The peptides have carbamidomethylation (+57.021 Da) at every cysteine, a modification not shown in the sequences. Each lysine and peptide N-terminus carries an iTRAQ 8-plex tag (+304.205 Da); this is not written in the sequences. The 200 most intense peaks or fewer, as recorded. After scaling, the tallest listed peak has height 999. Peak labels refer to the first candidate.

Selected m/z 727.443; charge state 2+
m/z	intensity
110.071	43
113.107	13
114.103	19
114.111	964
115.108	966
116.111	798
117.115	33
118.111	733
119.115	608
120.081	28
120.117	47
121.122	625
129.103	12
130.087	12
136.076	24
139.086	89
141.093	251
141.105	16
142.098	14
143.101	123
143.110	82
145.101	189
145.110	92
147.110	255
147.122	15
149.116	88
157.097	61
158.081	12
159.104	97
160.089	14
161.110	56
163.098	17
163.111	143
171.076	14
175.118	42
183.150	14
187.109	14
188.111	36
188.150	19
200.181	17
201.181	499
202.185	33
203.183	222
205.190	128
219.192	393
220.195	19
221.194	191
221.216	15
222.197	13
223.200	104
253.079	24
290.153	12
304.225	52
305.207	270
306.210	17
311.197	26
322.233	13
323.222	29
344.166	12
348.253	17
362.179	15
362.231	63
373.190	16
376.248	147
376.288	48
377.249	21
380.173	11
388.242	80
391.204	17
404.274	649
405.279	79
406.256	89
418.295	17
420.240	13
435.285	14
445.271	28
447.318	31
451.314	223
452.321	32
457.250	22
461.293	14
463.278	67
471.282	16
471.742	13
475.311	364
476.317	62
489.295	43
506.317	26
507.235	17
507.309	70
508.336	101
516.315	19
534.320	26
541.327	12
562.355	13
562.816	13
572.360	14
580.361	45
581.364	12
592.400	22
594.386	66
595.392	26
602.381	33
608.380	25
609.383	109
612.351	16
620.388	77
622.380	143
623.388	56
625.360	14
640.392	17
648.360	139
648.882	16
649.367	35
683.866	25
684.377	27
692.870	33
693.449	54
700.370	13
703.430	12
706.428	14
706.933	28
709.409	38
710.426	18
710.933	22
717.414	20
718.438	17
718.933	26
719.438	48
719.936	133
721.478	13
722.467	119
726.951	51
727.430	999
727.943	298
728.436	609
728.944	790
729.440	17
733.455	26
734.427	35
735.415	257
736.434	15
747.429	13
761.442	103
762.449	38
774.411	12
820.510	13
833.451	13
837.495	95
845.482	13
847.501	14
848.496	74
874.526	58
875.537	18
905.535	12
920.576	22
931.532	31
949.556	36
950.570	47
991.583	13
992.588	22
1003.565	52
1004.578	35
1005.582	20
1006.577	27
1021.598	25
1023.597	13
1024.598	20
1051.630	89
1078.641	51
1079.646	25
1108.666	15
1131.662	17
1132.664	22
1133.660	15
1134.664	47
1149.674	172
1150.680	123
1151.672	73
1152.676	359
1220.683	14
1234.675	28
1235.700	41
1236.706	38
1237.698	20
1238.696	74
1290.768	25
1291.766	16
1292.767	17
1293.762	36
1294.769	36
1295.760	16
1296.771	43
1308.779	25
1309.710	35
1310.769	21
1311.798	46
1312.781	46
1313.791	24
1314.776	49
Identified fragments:
y(1)+ +K: 451.314
y(2)+ +E: 580.361
y(3)+ +L: 693.449
y(5)+ +NI: 920.576
y(7)+ +SA: 1078.641
b(1)+ +A: 376.248
b(2)+ +S: 463.278
b(3)+ +A: 534.320
b(4)+ +N: 648.360
b(5)+ +I: 761.442
b(6)+ +L: 874.526
b(7)+ +E: 1003.565
y(2)-H2O+: 562.355
b(2)-H2O+: 445.271
b(3)-H2O+: 516.315
a(1)+: 348.253
a(2)+: 435.285
a(3)+: 506.317
parent-H2O++: 718.438
parent-NH3++: 718.933
tag reporter: 113.107
tag reporter: 114.103
tag reporter: 114.111
tag reporter: 115.108
tag reporter: 116.111
tag reporter: 117.115
tag reporter: 118.111
tag reporter: 119.115
tag reporter: 120.117
tag reporter: 121.122
b(1)+ iso1: 377.249
y(1)+ iso1: 452.321
y(2)+ iso1: 581.364
b(4)+ iso1: 649.367
b(5)+ iso1: 762.449
b(6)+ iso1: 875.537
y(7)+ iso1: 1079.646
Plausible peptides:
1. ASANILEK, 0.90
Molecular formula: C50[13C]14H112N16[15N]2O19
Bond coverage: 7 of 7
Protein match: Peptidase M28 domain-containing protein (C7M84_016667, A0A423SMH0)
Position in protein: 256-263

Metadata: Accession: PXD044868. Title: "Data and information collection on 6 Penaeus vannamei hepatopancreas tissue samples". Origin (species): Penaeus vannamei. The sample: material: hepatopancreas; treatment: white spot syndrome virus infection; time: 12 h post infection. Digestion of the proteins employed trypsin. Data acquired on Q Exactive HF.